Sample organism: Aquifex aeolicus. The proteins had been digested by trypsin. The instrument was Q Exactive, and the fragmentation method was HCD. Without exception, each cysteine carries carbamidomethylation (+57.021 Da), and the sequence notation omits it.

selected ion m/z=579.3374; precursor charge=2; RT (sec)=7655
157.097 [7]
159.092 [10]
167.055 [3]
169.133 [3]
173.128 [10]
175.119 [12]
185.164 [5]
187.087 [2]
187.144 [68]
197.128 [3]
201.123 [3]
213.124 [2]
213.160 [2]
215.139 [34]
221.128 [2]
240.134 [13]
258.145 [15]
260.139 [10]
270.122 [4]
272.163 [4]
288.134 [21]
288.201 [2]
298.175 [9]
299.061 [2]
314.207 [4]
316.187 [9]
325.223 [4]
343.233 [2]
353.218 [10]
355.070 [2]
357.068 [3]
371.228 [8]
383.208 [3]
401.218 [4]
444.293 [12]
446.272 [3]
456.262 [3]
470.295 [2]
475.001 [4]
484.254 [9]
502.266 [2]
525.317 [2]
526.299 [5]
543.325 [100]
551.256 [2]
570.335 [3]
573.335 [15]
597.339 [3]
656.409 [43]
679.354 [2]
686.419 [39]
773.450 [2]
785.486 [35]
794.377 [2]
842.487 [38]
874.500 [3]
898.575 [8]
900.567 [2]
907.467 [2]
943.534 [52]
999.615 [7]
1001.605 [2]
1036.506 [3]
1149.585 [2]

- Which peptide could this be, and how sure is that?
  TLTWLPSLAR
ID confidence: 0.99

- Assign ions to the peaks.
  m/z 159.092: imm. W
m/z 173.128: internal SL-28
m/z 175.119: y1
m/z 187.144: a2
m/z 197.128: b2-18
m/z 201.123: internal SL
m/z 215.139: b2
m/z 260.139: internal TW-28
m/z 270.122: internal TW-18
m/z 272.163: y5^2
m/z 288.134: internal TW
m/z 298.175: b3-18
m/z 316.187: b3
m/z 383.208: internal LTW-18
m/z 401.218: internal LTW
m/z 446.272: y4
m/z 484.254: b4-18
m/z 502.266: b4
m/z 525.317: y5-18
m/z 526.299: y5-17
m/z 543.325: y5
m/z 570.335: prec-18^2
m/z 597.339: b5-18
m/z 656.409: y6
m/z 842.487: y7
m/z 943.534: y8
Probable co-eluting peptide: GVTLVIEGVLR, 2+, precursor 578.36. Ions: b2 157.097, b3 258.145, y2 288.201, b4 371.228, y4 444.293, b5 470.295, y5 573.335, y6 686.419, y7 785.486, y8 898.575, y9 999.615